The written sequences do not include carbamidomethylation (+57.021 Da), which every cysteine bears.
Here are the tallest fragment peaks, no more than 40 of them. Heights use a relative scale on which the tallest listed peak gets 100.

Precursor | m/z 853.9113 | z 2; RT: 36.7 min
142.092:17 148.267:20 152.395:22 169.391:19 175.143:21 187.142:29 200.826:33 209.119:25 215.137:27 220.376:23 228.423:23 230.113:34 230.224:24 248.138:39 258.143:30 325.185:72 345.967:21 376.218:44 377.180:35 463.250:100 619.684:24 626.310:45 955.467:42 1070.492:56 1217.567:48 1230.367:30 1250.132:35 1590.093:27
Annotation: 187.142: a2, 215.137: b2, 230.113: int. TQ, 258.143: y2-NH3, 325.185: b3-H2O, 376.218: y3, 377.180: int. TQF, 463.250: y4, 626.310: y5, 955.467: y8, 1070.492: y9, 1217.567: y10
Best candidate: ITQFFDSIEYSTQK
Certainty: 99%
Other candidates: none
Precursor mass error: -7.0 ppm
Explained intensity: 58%
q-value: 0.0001
Organism: Flavobacterium johnsoniae
Measured neutral mass: 1705.808 Da

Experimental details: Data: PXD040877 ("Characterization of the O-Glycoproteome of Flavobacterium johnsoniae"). The sample was prepared from Flavobacterium johnsoniae UW101. Experimental condition: strain: UW101; material: soluble fraction; extract: SDS-PAGE gel bands, trypsin digest. Protein digestion was performed with trypsin. What were the spectra measured on? Orbitrap Fusion Lumos.